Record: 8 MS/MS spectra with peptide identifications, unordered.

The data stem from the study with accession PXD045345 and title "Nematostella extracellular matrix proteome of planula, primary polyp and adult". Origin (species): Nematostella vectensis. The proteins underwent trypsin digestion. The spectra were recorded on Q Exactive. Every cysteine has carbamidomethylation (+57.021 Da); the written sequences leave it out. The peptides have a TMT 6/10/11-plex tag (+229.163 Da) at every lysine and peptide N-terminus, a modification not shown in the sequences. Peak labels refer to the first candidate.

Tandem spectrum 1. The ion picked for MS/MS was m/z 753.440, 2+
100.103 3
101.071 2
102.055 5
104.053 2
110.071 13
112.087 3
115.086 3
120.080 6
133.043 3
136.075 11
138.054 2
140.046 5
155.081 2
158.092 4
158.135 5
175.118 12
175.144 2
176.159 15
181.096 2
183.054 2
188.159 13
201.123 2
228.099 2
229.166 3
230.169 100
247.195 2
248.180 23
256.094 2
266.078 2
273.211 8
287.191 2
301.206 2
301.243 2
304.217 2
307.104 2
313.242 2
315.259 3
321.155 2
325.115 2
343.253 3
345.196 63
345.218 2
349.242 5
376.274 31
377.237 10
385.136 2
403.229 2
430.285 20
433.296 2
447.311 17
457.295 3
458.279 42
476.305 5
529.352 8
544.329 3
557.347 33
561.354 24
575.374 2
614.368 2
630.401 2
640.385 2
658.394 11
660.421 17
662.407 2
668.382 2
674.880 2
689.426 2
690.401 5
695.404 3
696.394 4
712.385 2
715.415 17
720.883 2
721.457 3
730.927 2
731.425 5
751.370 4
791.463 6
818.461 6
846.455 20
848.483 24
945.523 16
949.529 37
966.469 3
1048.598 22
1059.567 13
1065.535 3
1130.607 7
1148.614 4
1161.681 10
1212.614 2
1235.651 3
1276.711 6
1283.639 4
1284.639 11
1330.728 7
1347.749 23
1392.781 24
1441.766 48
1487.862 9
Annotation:
  376.274 y1 +K
  447.311 y2 +A
  561.354 y3 +N
  660.421 y4 +V
  791.463 y5 +M
  848.483 y6 +G
  949.529 y7 +T
  1048.598 y8 +V
  1161.681 y9 +I
  345.196 b1 +D
  458.279 b2 +I
  557.347 b3 +V
  658.394 b4 +T
  715.415 b5 +G
  846.455 b6 +M
  945.523 b7 +V
  1059.567 b8 +N
  1130.607 b9 +A
  544.329 y3-NH3
  640.385 b4-H2O
  430.285 a2
  529.352 a3
  630.401 a4
  818.461 a6
  201.123 int. VT
  104.053 Imm-M
  230.169 intact tag
Suggested sequence: DIVTGMVNAK [very high, 99%]
Mods: only the fixed ones
Species: Nematostella vectensis

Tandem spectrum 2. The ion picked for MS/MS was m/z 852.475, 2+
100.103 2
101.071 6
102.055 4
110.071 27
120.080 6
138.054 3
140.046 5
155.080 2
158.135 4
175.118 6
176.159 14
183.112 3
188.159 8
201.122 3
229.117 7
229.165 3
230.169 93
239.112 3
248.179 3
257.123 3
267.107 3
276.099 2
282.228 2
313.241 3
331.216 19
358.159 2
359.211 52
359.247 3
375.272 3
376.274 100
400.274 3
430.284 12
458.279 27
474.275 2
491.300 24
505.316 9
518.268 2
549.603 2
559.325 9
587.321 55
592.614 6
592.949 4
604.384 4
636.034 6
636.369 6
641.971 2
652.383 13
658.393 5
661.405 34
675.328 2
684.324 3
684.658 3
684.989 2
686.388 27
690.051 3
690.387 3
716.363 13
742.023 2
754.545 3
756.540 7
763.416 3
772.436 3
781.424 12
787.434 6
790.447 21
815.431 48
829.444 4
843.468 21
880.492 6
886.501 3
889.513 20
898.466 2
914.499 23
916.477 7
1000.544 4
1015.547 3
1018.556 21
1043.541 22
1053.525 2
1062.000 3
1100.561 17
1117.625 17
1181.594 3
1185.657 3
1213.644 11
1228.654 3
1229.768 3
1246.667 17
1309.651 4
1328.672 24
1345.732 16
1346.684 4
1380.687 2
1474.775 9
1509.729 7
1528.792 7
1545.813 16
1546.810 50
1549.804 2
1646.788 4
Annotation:
  376.274 y1 +K
  491.300 y2 +D
  604.384 y3 +I
  661.405 y4 +G
  790.447 y5 +E
  889.513 y6 +V
  1018.556 y7 +E
  1117.625 y8 +V
  1246.667 y9 +E
  1345.732 y10 +V
  359.211 b1 +E
  458.279 b2 +V
  587.321 b3 +E
  686.388 b4 +V
  815.431 b5 +E
  914.499 b6 +V
  1043.541 b7 +E
  1100.561 b8 +G
  1213.644 b9 +I
  1328.672 b10 +D
  359.247 y1-NH3
  474.275 y2-NH3
  772.436 y5-H2O
  1000.544 y7-H2O
  1228.654 y9-H2O
  331.216 a1
  430.284 a2
  658.393 a4
  787.434 a5
  886.501 a6
  1015.547 a7
  1185.657 a9
  843.468 prec-H2O++
  201.122 int. VE-CO
  229.117 int. VE
  358.159 int. EVE
  102.055 Imm-E
  230.169 intact tag
Suggested sequence: EVEVEVEGIDK [very high, 99%]
Mods: only the fixed ones
Species: Nematostella vectensis

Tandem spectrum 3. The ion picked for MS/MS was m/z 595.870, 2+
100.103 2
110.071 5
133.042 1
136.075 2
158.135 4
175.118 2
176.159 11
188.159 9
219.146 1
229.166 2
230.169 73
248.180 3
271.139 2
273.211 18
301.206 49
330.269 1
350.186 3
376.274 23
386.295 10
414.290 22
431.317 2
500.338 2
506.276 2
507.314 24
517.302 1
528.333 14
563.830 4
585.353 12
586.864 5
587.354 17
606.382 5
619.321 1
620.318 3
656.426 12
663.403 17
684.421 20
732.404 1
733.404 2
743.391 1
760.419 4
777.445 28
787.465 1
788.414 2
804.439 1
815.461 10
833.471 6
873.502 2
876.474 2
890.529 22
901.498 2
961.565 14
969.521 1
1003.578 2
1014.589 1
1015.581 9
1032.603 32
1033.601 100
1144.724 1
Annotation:
  376.274 y1 +K
  507.314 y2 +M
  606.382 y3 +V
  663.403 y4 +G
  777.445 y5 +N
  890.529 y6 +I
  301.206 b1 +A
  414.290 b2 +I
  528.333 b3 +N
  585.353 b4 +G
  684.421 b5 +V
  815.461 b6 +M
  760.419 y5-NH3
  873.502 y6-NH3
  273.211 a1
  386.295 a2
  500.338 a3
  656.426 a5
  787.465 a6
  586.864 prec-H2O++
  587.354 prec-NH3++
  271.139 int. NGV
  230.169 intact tag
Suggested sequence: AINGVMK [very high, 99%]
Mods: only the fixed ones
Species: Nematostella vectensis

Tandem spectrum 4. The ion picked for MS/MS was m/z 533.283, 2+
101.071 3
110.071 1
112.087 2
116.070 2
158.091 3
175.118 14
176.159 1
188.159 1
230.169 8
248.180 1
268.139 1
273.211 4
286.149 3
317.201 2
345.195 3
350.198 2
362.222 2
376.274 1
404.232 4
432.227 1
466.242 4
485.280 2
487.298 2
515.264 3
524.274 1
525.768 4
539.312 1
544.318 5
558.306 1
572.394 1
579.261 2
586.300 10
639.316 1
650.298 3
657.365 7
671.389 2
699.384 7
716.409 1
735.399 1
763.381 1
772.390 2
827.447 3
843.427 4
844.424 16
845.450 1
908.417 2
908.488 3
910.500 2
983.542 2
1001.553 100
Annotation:
  175.118 y1 +R
  487.298 y4 +ALQ
  345.195 b1 +D
  432.227 b2 +S
  579.261 b3 +M[Oxidation]
  650.298 b4 +A
  763.381 b5 +L
  158.091 y1-NH3
  286.149 y2-NH3
  657.365 y6-CH4SO
  515.264 b3-CH4SO
  586.300 b4-CH4SO
  699.384 b5-CH4SO
  827.447 b6-CH4SO
  317.201 a1
  404.232 a2
  524.274 prec-H2O++
  101.071 Imm-Q
  112.087 Imm-R-NH3
  230.169 intact tag
Suggested sequence: DSM[Oxidation]ALQR [very high, 99%]
Mods: oxidation on M3
Species: Nematostella vectensis

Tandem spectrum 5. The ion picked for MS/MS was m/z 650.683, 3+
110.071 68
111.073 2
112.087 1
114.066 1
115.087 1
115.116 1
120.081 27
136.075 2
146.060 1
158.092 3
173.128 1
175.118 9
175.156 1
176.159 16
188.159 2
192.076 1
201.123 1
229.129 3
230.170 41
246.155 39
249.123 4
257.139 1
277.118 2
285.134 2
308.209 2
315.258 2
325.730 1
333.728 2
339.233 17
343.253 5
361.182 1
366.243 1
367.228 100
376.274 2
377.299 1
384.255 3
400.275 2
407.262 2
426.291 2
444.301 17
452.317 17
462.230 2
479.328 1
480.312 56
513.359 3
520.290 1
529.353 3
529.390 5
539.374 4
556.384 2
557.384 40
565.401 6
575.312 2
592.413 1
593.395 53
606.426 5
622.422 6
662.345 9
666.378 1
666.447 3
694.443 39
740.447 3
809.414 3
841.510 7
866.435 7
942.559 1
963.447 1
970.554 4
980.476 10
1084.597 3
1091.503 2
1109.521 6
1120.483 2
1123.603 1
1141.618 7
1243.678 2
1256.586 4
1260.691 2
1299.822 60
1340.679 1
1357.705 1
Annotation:
  175.118 y1 +R
  246.155 y2 +A
  361.182 y3 +D
  462.230 y4 +T
  575.312 y5 +L
  662.345 y6 +S
  809.414 y7 +F
  866.435 y8 +G
  980.476 y9 +N
  1109.521 y10 +E
  1256.586 y11 +F
  343.253 b1 +L
  444.301 b2 +T
  557.384 b3 +I
  694.443 b4 +H
  841.510 b5 +F
  970.554 b6 +E
  1084.597 b7 +N
  1141.618 b8 +G
  158.092 y1-NH3
  229.129 y2-NH3
  963.447 y9-NH3
  1091.503 y10-H2O
  426.291 b2-H2O
  539.374 b3-H2O
  1123.603 b8-H2O
  1357.705 b10-H2O
  315.258 a1
  529.390 a3
  666.447 a4
  942.559 a6
  173.128 int. SL-CO
  201.123 int. SL
  249.123 int. FE-CO
  257.139 int. HF-CO
  277.118 int. FE
  285.134 int. HF
  110.071 Imm-H
  112.087 Imm-R-NH3
  120.081 Imm-F
  230.170 intact tag
  111.073 Imm-H 13C
Suggested sequence: LTIHFENGFSLTDAR [very high, 99%]
Mods: only the fixed ones
Species: Nematostella vectensis

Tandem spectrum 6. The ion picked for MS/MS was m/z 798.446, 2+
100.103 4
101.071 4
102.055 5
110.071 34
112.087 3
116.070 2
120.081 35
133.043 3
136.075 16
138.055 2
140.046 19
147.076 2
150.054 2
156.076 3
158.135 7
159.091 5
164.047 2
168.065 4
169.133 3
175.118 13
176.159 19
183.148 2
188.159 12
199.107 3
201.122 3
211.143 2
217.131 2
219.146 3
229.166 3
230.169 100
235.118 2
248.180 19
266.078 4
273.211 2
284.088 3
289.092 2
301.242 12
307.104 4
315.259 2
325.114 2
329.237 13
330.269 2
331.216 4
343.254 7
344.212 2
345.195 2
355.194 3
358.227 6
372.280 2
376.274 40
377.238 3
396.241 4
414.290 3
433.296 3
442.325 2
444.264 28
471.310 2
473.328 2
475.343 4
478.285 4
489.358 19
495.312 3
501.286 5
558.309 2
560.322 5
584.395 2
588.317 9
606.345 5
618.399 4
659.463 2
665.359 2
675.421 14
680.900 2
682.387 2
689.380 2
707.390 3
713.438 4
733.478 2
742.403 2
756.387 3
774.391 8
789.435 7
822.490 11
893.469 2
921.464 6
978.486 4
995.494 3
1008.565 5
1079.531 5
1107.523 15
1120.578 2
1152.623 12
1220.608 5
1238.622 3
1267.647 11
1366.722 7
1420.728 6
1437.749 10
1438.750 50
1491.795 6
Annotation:
  376.274 y1 +K
  489.358 y2 +L
  618.399 y3 +E
  675.421 y4 +G
  822.490 y5 +F
  1008.565 y6 +W
  1152.623 y8 +GS
  1267.647 y9 +D
  329.237 b1 +V
  444.264 b2 +D
  501.286 b3 +G
  588.317 b4 +S
  774.391 b5 +W
  921.464 b6 +F
  978.486 b7 +G
  1107.523 b8 +E
  1220.608 b9 +L
  756.387 b5-H2O
  301.242 a1
  560.322 a4
  893.469 a6
  1079.531 a8
  789.435 prec-H2O++
  102.055 Imm-E
  120.081 Imm-F
  159.091 Imm-W
  230.169 intact tag
Suggested sequence: VDGSWFGELK [very high, 99%]
Mods: only the fixed ones
Species: Nematostella vectensis

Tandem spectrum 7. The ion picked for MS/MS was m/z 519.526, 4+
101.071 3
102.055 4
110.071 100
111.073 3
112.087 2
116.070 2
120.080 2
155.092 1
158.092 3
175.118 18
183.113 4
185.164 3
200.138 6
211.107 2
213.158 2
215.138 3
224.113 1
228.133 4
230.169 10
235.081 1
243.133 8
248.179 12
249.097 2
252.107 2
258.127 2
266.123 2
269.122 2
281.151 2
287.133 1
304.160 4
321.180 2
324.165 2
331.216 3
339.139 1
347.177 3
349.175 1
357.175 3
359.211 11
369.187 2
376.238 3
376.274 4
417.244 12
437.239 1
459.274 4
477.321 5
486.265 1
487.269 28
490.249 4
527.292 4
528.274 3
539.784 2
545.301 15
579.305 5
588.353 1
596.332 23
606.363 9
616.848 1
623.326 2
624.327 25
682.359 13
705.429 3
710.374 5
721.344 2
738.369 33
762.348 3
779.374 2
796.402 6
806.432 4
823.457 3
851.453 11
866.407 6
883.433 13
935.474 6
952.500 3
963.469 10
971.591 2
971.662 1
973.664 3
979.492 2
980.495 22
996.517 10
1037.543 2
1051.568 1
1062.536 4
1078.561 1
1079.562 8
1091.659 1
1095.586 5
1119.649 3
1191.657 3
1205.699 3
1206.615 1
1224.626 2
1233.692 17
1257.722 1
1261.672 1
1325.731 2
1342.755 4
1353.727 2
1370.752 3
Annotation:
  175.118 y1 +R
  304.160 y2 +E
  417.244 y3 +L
  545.301 y4 +Q
  682.359 y5 +H
  796.402 y6 +N
  883.433 y7 +S
  996.517 y8 +L
  1095.586 y9 +V
  1224.626 y10 +E
  359.211 b1 +E
  487.269 b2 +Q
  624.327 b3 +H
  738.369 b4 +N
  851.453 b5 +L
  980.495 b6 +E
  1079.562 b7 +V
  158.092 y1-NH3
  287.133 y2-NH3
  527.292 y4-H2O
  528.274 y4-NH3
  779.374 y6-NH3
  866.407 y7-NH3
  979.492 y8-NH3
  490.249 y8-NH3++
  1078.561 y9-NH3
  539.784 y9-NH3++
  1206.615 y10-H2O
  721.344 b4-NH3
  963.469 b6-NH3
  1062.536 b7-NH3
  1261.672 b9-H2O
  331.216 a1
  459.274 a2
  596.332 a3
  710.374 a4
  823.457 a5
  952.500 a6
  1051.568 a7
  185.164 int. VL-CO
  200.138 int. NL-CO
  213.158 int. VL
  215.138 int. LE-CO
  224.113 int. HN-CO
  228.133 int. NL
  243.133 int. LE
  252.107 int. HN
  266.123 int. QH
  339.139 int. SNH
  357.175 int. NLE
  101.071 Imm-Q
  102.055 Imm-E
  110.071 Imm-H
  112.087 Imm-R-NH3
  230.169 intact tag
  111.073 Imm-H 13C
Suggested sequence: EQHNLEVLSNHQLER [very high, 99%]
Mods: only the fixed ones
Species: Nematostella vectensis

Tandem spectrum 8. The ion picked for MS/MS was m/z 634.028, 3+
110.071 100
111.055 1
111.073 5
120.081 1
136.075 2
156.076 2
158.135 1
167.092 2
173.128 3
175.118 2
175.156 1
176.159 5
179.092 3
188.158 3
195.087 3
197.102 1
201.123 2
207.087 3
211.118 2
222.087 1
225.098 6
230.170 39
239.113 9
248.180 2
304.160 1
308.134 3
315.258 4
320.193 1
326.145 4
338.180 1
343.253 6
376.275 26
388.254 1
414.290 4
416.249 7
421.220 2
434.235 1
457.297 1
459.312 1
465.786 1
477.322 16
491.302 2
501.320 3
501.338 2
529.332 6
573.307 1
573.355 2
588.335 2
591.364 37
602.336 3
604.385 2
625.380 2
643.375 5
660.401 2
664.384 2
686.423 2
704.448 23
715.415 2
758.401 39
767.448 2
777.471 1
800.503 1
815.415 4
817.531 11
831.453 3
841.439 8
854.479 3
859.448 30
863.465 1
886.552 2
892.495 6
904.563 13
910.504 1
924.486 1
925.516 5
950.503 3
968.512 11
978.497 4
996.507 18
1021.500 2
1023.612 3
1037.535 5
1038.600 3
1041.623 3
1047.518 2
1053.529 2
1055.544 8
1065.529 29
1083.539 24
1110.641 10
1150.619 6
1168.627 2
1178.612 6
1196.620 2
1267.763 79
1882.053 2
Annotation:
  376.275 y1 +K
  477.322 y2 +T
  591.364 y3 +N
  704.448 y4 +I
  817.531 y5 +L
  904.563 y6 +S
  1041.623 y7 +H
  416.249 b1 +W
  529.332 b2 +L
  643.375 b3 +N
  758.401 b4 +D
  859.448 b5 +T
  996.507 b6 +H
  1083.539 b7 +S
  1196.620 b8 +L
  459.312 y2-H2O
  573.355 y3-H2O
  800.503 y5-NH3
  886.552 y6-H2O
  1023.612 y7-H2O
  841.439 b5-H2O
  978.497 b6-H2O
  1065.529 b7-H2O
  1178.612 b8-H2O
  388.254 a1
  501.338 a2
  831.453 a5
  968.512 a6
  1055.544 a7
  1168.627 a8
  173.128 int. SL-CO
  197.102 int. HS-CO
  201.123 int. SL
  207.087 int. HS-H2O
  211.118 int. TH-CO
  225.098 int. HS
  239.113 int. TH
  308.134 int. THS-H2O
  326.145 int. THS
  338.180 int. HSL
  110.071 Imm-H
  230.170 intact tag
  111.073 Imm-H 13C
Suggested sequence: WLNDTHSLINTK [very high, 99%]
Mods: only the fixed ones